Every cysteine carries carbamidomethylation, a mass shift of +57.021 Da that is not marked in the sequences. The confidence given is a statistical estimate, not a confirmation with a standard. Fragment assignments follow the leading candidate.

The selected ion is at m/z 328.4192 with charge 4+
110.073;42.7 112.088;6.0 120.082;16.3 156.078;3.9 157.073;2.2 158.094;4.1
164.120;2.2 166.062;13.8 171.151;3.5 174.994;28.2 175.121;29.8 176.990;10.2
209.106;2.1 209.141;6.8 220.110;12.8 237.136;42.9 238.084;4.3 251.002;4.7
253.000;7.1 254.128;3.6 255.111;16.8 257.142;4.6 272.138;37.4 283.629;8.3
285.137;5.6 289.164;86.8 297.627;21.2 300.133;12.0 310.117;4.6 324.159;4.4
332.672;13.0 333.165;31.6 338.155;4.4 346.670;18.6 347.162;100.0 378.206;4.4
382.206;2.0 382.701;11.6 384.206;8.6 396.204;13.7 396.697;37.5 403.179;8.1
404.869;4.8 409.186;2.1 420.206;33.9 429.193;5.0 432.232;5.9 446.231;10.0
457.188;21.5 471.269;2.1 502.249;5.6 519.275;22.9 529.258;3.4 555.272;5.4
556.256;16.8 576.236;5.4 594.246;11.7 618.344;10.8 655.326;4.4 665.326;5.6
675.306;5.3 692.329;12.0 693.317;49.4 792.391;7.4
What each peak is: immonium H at 110.073 | immonium R-NH3 at 112.088 | immonium F at 120.082 | y1-NH3 at 158.094 | y1 at 175.121 | a2 at 209.141 | b2 at 237.136 | int(HF-CO) at 257.142 | y2-NH3 at 272.138 | int(HF) at 285.137 | y2 at 289.164 | int(GN[Deamidated]H) at 310.117 | precursor-NH3^4+ at 324.159 | b6-H2O^2+ at 338.155 | b6^2+ at 347.162 | y6^2+ at 378.206 | b3 at 384.206 | b7^2+ at 396.697 | y3-NH3 at 403.179 | int(GN[Deamidated]HV) at 409.186 | y3 at 420.206 | b8^2+ at 446.231 | int(HFGN[Deamidated]) at 457.188 | y4-NH3 at 502.249 | y4 at 519.275 | y9-NH3^2+ at 529.258 | b5 at 556.256 | y5 at 618.344 | b6-H2O at 675.306 | b6 at 693.317 | b7 at 792.391
Rank 1: VHFGN[Deamidated]HVVMNR, confident
Elemental formula: C57H87N19O15S | Calculated mass: 1309.6350 Da | Matched intensity: 68% | Bond coverage: 8 of 10 | Source protein: Galactoside-binding soluble lectin 13 (LGALS13, Q9UHV8)

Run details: This one is from Homo sapiens. Enzyme used for proteolysis: trypsin. Which fragmentation method? HCD.